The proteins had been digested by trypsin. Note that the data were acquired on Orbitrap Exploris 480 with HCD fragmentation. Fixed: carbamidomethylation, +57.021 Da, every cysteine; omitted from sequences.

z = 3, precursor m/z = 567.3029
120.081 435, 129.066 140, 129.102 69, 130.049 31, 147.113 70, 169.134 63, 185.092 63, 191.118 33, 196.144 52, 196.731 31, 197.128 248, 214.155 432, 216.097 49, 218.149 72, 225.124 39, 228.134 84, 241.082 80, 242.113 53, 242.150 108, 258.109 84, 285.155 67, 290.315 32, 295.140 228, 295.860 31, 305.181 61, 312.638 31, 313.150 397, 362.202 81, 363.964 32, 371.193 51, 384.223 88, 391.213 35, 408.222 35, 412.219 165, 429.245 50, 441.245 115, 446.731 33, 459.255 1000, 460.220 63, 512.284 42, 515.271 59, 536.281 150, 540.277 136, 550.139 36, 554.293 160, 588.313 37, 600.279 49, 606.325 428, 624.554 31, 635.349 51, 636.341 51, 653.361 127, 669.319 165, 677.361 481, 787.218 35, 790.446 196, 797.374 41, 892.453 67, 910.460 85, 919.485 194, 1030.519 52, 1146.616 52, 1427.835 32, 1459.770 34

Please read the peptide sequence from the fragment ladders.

A neutral mass of 1698.887 Da follows from the precursor at m/z 567.3029 with charge 3+.

y series, read from the C-terminus, starting from water plus a proton (19.018):
y1 147.113: +128.095 = K
y2 218.149: +71.036 = A
y3 305.181: +87.032 = S
y4 362.202: +57.021 = G
y5 459.255: +97.053 = P
y6 606.325: +147.070 = F
y7 677.361: +71.036 = A
y8 790.446: +113.085 = L/I
y9 919.485: +129.039 = E
y11 1146.616: +227.131 = possibly A + R, or L/I + N, or Q + V (order not shown)
The last y ion falls 553.28 short of MH+, which corresponds to a stretch of undetermined residues

b series, reading in from the N-terminus, initial value a proton (1.007):
b2 242.150: +241.143 = possibly L/I + Q (order not shown)
b? 554.293: +312.143 = a stretch of undetermined residues
b? 653.361: +99.068 = V
b? 910.460: +257.099 = possibly A + W, or C(+57.02) + P, or E + Q (order not shown)

Given the precursor mass, the b ion at 653.361 and the y ion at 919.485 break bonds that are 128.06 apart: Q

These steps get as far as {241.143}{312.143}VQELAFPGSAK, leaving the gaps open. Any L could be I.

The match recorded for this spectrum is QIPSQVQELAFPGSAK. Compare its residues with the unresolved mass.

241.143 Da is QI, whose residues add up to 241.143.
312.143 Da is PSQ, whose residues add up to 312.143.
Calculated mass 1698.894 Da; observed 1698.887 Da.

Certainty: 99%
Fragment assignments: 120.081 (immonium F), 129.102 (y1-18), 147.113 (y1), 185.092 (int. PS), 214.155 (a2), 216.097 (int. SQ), 218.149 (y2), 225.124 (b2-17), 228.134 (int. QV), 242.113 (int. PGS), 242.150 (b2), 258.109 (int. QE), 295.140 (int. PSQ-18), 305.181 (y3), 313.150 (int. PSQ), 362.202 (y4), 371.193 (int. QEL), 408.222 (b4-18), 412.219 (int. PSQV), 441.245 (y5-18), 459.255 (y5), 515.271 (y10-18^2), 536.281 (b5-18), 540.277 (int. PSQVQ), 554.293 (b5), 588.313 (y6-18), 606.325 (y6), 635.349 (b6-18), 636.341 (b6-17), 653.361 (b6), 669.319 (int. PSQVQE), 677.361 (y7), 790.446 (y8), 892.453 (b8-18), 910.460 (b8), 919.485 (y9), 1030.519 (y10-17), 1146.616 (y11)